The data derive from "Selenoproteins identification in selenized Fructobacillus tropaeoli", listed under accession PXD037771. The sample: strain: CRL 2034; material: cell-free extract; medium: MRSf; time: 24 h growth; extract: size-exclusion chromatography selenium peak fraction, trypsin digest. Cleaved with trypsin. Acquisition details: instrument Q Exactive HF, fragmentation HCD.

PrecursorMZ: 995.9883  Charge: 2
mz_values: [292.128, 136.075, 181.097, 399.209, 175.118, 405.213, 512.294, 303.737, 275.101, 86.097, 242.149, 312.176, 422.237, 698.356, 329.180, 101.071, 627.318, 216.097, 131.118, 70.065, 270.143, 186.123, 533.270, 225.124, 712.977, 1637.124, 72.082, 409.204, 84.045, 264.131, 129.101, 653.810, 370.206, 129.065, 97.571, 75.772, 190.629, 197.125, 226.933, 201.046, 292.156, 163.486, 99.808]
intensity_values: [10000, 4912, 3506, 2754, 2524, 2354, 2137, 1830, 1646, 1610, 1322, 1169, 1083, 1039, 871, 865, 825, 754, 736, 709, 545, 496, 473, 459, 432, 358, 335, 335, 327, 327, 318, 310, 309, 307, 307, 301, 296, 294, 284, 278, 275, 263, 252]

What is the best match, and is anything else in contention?
#1 YQLQSQGFNNIADLSHR [0.99]

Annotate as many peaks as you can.
84.045 -> Imm-Q-NH3, 86.097 -> Imm-L/I, 101.071 -> Imm-Q, 136.075 -> Imm-Y, 175.118 -> y1, 216.097 -> int. QS, 242.149 -> int. QL, 264.131 -> a2, 275.101 -> b2-NH3, 292.128 -> b2, 312.176 -> y2, 329.180 -> int. LQS, 370.206 -> int. QLQ, 399.209 -> y3, 405.213 -> b3, 512.294 -> y4, 533.270 -> b4, 627.318 -> y5, 698.356 -> y6

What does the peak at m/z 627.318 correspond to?
Peak at m/z 627.318, assigned y5: the last 5 residues (DLSHR), charge 1+.

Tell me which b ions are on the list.
b2, b3 and b4.

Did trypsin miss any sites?
No missed sites.